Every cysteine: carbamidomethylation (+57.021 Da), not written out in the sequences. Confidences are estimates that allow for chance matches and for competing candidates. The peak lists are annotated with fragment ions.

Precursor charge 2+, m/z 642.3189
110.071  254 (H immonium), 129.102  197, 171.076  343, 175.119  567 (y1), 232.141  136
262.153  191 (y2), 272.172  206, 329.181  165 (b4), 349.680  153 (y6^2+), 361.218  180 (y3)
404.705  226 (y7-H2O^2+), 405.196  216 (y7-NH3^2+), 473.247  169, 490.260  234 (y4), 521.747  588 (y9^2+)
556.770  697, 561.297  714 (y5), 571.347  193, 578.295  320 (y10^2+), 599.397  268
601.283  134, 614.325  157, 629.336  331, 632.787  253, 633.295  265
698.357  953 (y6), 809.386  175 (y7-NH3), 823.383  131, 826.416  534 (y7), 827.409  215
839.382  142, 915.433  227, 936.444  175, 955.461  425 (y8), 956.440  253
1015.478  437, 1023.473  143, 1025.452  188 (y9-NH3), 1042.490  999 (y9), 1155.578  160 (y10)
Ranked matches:
#1 GALSEQHAEVSR (secure)
Modifications: none
Formula: C52H86N18O20
Calculated mass: 1282.6266 Da
Precursor error: -2.6 ppm
Intensity explained: 59%
Bonds covered: 10 of 11
Protein match: BICD cargo adaptor 2 (BICD2, G3N3P0)
Protein positions: 371-382
Organism: Bos taurus
Order not fixed by the main ion series: G1-A2

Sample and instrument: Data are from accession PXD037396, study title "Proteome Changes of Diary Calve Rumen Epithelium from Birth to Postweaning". The analysed material came from Bos taurus. Recorded for this sample: strain: Holstein; material: rumen epithelium. Digest: trypsin. Spectra were acquired by HCD fragmentation; the instrument was Q Exactive HF.